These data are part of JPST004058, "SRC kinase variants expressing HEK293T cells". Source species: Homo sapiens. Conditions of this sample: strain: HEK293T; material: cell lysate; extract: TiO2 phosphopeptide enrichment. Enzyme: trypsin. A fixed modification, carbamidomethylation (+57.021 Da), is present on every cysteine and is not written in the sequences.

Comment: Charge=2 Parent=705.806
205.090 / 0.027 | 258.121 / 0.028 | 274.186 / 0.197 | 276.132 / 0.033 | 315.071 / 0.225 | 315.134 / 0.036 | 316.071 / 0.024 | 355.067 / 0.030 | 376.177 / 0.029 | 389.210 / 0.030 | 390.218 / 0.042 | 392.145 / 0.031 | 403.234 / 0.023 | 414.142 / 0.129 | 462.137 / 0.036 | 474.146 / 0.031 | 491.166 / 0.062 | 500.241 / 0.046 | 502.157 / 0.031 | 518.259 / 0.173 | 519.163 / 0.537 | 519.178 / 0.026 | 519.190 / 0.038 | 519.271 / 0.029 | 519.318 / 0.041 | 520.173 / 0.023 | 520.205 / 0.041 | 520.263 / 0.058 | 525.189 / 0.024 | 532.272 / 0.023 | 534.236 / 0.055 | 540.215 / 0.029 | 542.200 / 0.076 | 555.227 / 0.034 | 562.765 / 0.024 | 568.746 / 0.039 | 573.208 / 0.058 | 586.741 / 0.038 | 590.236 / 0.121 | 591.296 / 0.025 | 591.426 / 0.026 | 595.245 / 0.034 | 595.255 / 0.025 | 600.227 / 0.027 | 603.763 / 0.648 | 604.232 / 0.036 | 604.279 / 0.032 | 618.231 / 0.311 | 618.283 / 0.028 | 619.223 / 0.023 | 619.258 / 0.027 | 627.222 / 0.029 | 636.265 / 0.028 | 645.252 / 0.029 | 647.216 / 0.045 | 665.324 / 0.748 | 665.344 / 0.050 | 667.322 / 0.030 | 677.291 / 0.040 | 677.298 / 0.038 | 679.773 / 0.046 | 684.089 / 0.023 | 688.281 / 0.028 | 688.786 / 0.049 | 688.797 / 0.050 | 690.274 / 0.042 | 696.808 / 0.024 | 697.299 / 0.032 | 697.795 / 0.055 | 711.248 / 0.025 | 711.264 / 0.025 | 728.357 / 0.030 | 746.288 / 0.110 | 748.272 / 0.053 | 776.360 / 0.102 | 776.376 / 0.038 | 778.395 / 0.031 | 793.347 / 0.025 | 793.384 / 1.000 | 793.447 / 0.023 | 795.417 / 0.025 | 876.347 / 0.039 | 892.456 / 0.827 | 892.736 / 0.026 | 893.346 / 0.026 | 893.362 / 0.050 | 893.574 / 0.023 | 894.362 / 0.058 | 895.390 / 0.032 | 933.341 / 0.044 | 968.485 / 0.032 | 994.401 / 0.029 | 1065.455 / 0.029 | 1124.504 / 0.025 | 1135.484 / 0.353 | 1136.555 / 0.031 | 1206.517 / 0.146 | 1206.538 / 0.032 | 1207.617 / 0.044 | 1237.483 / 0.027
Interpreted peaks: b3-H2O (258.121); y2 (274.186); b3 (276.132); internal-AY(ph) (315.071); y3 (389.210); internal-FED (392.145); internal-AY(ph)V (414.142); a4 (491.166); y4-H2O (500.241); y4 (518.259); b4 (519.163); internal-QFED (520.205); internal-AY(ph)VQ (542.200); a5 (590.236); y9-NH3²⁺ (595.255); b5-H2O (600.227); y9²⁺ (603.763); b5 (618.231); y5 (665.324); y10²⁺ (677.298); parent-H2O²⁺ (696.808); parent-NH3²⁺ (697.299); b6 (746.288); y6-NH3 (776.360); y6 (793.384); b7-NH3 (876.347); y7 (892.456); b7 (893.362); y8 (1135.484); y9 (1206.517)
Match: GFAY(ph)VQFEDVR
Confidence in the match: almost certain, 99%
Matched intensity: 72%